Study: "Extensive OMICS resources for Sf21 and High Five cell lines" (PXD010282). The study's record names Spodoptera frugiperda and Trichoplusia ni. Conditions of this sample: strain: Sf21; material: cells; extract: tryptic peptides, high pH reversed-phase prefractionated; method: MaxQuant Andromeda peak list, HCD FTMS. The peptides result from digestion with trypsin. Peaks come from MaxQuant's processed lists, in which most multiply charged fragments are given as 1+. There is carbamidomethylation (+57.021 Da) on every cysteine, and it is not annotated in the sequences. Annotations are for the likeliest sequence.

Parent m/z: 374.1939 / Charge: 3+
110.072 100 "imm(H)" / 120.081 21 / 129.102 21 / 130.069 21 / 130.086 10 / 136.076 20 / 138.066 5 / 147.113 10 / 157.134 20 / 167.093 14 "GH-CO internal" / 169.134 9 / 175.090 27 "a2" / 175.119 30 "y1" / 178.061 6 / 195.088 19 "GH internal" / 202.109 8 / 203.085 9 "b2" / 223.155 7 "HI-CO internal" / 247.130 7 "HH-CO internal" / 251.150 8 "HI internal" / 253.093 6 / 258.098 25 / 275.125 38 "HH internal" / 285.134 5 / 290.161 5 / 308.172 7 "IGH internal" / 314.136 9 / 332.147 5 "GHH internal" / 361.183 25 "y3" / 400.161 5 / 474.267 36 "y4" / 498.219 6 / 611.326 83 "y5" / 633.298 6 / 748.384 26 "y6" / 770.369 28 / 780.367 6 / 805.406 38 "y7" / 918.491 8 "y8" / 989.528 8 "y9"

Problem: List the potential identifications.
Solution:
1. MAIGHHIGER	99%

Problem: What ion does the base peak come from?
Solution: Peak m/z 110.072 -> imm(H): the immonium ion of histidine.

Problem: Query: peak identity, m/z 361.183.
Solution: The peak at m/z 361.183 is y3: the last 3 residues (GER), charge 1+.

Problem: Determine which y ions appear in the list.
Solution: y1, y3, y4, y5, y6, y7, y8 and y9.